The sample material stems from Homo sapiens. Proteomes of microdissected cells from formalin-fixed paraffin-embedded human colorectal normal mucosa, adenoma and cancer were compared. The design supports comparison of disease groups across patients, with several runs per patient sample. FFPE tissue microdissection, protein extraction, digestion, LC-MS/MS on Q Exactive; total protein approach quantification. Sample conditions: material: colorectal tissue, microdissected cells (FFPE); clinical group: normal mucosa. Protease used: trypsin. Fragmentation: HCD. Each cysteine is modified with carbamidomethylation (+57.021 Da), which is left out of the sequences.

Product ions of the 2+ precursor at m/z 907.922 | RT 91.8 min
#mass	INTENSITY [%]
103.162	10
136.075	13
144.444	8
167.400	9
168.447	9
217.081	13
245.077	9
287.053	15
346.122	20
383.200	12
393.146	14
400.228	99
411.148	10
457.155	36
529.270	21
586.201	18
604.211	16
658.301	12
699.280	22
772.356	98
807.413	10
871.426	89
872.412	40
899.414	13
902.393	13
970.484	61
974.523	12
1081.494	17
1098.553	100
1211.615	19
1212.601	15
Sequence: EETN(deam)EIQVVNEEPQR
Assignment confidence: 0.99
Could also be: none
PTMs: deamidation on N4
Bonds covered: 7 of 14
Species: Homo sapiens
Residues whose order the peaks leave open: E1-E5, N10-E11, P13-R15
Fragment annotation: internal-TN(deam) (217.08), internal-N(deam)E (245.08), internal-ETN(deam) (346.12), y3-NH3 (383.20), y3 (400.23), b4-H2O (457.16), y4 (529.27), b5-H2O (586.20), b5 (604.21), b6-H2O (699.28), y6 (772.36), y7 (871.43), precursor-NH3 2+ (899.41), y8 (970.48), y9 (1098.55), y10 (1211.62)